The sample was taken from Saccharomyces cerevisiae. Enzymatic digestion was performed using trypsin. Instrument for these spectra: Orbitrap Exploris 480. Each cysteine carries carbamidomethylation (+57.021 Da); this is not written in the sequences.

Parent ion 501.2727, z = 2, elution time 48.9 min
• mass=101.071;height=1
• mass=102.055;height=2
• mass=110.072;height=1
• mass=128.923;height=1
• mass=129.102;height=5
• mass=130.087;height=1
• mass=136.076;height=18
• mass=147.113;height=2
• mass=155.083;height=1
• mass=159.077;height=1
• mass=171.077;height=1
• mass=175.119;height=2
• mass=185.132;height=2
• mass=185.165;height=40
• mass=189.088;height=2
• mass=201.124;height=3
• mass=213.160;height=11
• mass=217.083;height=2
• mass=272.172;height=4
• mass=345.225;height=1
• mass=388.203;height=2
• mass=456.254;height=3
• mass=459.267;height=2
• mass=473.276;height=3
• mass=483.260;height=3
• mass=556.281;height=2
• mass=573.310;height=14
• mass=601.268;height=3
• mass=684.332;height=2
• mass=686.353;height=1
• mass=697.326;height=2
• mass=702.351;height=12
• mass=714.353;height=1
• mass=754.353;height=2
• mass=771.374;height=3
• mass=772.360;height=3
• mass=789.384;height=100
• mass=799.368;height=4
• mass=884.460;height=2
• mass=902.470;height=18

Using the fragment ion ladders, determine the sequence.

Precursor m/z 501.2727, charge 2+, neutral mass 1000.531 Da.

y series, C-terminal end first, starting from the mass of water plus a proton (19.018):
y? 345.225: +326.207 = a stretch of undetermined residues
y? 459.267: +114.042 = N
y? 573.310: +114.043 = N
y? 702.351: +129.041 = E
y? 789.384: +87.033 = S
y? 902.470: +113.086 = L/I
Delta mass, final y ion to intact peptide (MH+): 99.07 = V

That gives VLSENN<gap 326.207>; these steps do not settle the rest. Mass does not tell L from I, so L stands for either.

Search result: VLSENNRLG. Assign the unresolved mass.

The gap of 326.207 is RLG, calculated 326.207.
Whole peptide: calculated 1000.530 Da, measured 1000.531.

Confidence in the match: near certain, 99%
Fragment matches: 102.055 Imm-E | 185.165 a2 | 189.088 int(SE-CO) | 201.124 int(LS) | 213.160 b2 | 217.083 int(SE) | 345.225 y3 | 459.267 y4 | 556.281 y5-NH3 | 573.310 y5 | 702.351 y6 | 771.374 y7-H2O | 772.360 y7-NH3 | 789.384 y7 | 884.460 y8-H2O | 902.470 y8